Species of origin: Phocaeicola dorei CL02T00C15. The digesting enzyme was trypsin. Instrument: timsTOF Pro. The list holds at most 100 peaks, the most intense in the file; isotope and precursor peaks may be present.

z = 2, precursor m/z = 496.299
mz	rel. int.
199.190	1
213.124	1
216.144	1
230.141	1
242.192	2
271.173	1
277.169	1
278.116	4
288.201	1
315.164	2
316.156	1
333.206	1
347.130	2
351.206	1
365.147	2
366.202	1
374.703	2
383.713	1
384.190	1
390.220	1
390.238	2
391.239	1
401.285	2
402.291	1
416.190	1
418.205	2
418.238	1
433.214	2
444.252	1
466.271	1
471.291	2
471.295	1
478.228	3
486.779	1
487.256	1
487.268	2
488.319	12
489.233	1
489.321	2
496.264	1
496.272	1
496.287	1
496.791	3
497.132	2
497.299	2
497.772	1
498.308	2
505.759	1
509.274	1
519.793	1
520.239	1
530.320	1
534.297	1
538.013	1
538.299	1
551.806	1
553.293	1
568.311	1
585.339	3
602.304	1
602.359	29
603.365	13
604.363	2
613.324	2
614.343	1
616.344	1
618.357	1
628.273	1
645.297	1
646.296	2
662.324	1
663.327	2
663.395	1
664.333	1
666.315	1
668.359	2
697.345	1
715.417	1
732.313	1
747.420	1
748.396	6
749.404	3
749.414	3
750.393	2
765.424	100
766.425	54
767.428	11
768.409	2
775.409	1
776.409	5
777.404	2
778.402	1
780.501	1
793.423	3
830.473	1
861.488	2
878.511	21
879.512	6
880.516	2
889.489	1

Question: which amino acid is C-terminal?
Arginine (R)

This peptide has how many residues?
Residue count: 8.

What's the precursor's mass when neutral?
It comes to 990.583 Da, via (m/z − 1.00728) × 2.

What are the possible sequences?
IIYNSLIR (prob. 99%)

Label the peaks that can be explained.
765.424 = y(6) | 766.425 = y(6) isotope | 602.359 = y(5) | 878.511 = y(7) | 603.365 = y(5) isotope | 488.319 = y(4) | 767.428 = y(6) 2nd isotope | 748.396 = y(6)-NH3 | 879.512 = y(7) isotope | 749.404 = y(6)-NH3 isotope | 585.339 = y(5)-NH3 | 478.228 = internal-IYNS | 489.321 = y(4) isotope | 880.516 = y(7) 2nd isotope | 315.164 = internal-NSL | 390.238 = b(3) | 365.147 = internal-YNS | 604.363 = y(5) 2nd isotope | 401.285 = y(3) | 471.291 = y(4)-NH3 | 861.488 = y(7)-NH3 | 374.703 = y(6)-NH3++ | 747.420 = y(6)-H2O | 271.173 = y(2)-NH3 | 288.201 = y(2) | 487.256 = b(4)-NH3

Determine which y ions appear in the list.
y2, y3, y4, y5, y6 and y7.

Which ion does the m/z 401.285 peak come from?
m/z 401.285, ion y(3), the last 3 residues (LIR), charge 1+.

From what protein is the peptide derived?
Peptidase S41 (FSA04_12950, A0A5C6L2A1), residues 449 to 456; the same sequence is also encoded elsewhere (other genes: 5).

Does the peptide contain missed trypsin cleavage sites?
Zero.